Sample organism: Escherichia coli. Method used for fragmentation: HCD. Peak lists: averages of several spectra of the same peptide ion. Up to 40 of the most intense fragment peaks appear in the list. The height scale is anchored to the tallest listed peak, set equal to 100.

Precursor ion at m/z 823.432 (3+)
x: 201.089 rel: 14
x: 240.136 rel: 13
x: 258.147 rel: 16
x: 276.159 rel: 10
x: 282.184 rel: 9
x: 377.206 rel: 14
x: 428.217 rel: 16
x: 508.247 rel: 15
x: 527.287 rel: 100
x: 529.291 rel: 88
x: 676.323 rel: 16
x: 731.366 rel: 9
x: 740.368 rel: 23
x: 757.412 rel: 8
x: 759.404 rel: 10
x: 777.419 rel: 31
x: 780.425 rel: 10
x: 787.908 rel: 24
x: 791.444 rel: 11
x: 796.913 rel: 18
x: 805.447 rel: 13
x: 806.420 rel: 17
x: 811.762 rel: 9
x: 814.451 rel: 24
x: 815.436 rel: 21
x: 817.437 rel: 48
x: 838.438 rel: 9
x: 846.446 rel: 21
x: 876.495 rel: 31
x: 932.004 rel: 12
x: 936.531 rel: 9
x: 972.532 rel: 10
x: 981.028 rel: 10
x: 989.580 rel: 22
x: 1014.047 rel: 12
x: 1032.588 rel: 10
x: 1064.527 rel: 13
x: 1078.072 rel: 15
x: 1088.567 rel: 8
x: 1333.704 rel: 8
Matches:
1) EALEAQREHGTEKLVGLVMTEK, probability 90%
Mods: none
Calculated monoisotopic mass: 2467.2741 Da
Explained intensity: 47%
Bonds covered: 11 of 21
Order not fixed by the main ion series: E4-H9, G10-E12, G16-V18, E21-K22
Interpreted peaks: {"b2": 201.089, "y2-H2O": 258.147, "y2": 276.159, "y3": 377.206, "y4": 508.247, "b12 2+": 676.323, "b13-H2O 2+": 731.366, "b13 2+": 740.368, "y7": 777.419, "y21 3+": 780.425, "b14-H2O 2+": 787.908, "b14 2+": 796.913, "precursor-H2O 3+": 817.437, "b15 2+": 846.446, "y8": 876.495, "b18 2+": 981.028, "y9": 989.580, "b9": 1064.527, "y19 2+": 1078.072, "b20-NH3 2+": 1088.567}